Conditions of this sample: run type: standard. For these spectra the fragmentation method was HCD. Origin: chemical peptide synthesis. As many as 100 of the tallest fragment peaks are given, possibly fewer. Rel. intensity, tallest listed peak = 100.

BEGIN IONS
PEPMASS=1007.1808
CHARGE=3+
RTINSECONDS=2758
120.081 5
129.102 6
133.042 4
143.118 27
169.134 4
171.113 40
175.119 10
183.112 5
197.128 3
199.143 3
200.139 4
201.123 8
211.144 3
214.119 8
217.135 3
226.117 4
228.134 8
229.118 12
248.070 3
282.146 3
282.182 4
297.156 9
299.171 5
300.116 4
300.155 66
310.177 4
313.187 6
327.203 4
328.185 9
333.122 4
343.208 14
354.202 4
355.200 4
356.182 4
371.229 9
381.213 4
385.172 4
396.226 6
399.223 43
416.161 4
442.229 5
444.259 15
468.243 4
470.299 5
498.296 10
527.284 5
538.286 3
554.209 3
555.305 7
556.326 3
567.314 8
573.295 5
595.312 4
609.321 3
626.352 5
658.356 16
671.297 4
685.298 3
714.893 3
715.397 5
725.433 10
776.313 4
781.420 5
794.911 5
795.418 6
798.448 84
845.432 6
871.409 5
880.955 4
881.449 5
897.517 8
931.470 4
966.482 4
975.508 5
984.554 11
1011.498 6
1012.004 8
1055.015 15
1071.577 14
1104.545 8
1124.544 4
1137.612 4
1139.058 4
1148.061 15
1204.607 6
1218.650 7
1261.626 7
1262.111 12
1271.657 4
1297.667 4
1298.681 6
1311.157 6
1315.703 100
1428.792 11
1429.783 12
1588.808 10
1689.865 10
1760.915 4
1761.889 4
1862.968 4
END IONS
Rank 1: AVEVVNLSVSC(cam)TATC(cam)LPFSSVPKETPAR - 99%
Error: +1.7 ppm | Bonds covered: 24 of 27
Peak assignments:
175.119 → y1
343.208 → y3
444.259 → y4
573.295 → y5
798.448 → y7
897.517 → y8
984.554 → y9
1071.577 → y10
1218.650 → y11
1315.703 → y12
658.356 → y12(2+)
1428.792 → y13
714.893 → y13(2+)
1588.808 → y14
794.911 → y14(2+)
1689.865 → y15
845.432 → y15(2+)
1760.915 → y16
880.955 → y16(2+)
931.470 → y17(2+)
1011.498 → y18(2+)
1055.015 → y19(2+)
1104.545 → y20(2+)
1148.061 → y21(2+)
1204.607 → y22(2+)
1261.626 → y23(2+)
1311.157 → y24(2+)
171.113 → b2
300.155 → b3
399.223 → b4
498.296 → b5
725.433 → b7
214.119 → y4-NH3(2+)
781.420 → y7-NH3
527.284 → y10-H2O(2+)
1298.681 → y12-NH3
1139.058 → y21-H2O(2+)
282.146 → b3-H2O
381.213 → b4-H2O
595.312 → b6-NH3
795.418 → b8-NH3
143.118 → a2
371.229 → a4
470.299 → a5
169.134 → int VP-CO
183.112 → int LS-H2O
197.128 → int VP
199.143 → int VV
200.139 → int NL-CO
201.123 → int LS
211.144 → int LP
228.134 → int NL
229.118 → int VE
248.070 → int SC(cam)
310.177 → int VEV-H2O
313.187 → int VVN
327.203 → int VNL
328.185 → int VEV
333.122 → int C(cam)TA
355.200 → int PKE
442.229 → int EVVN
120.081 → immonium F
133.042 → immonium C(cam)
715.397 → y13(2+)+i
881.449 → y16(2+)+i
1012.004 → y18(2+)+i
1429.783 → y13+i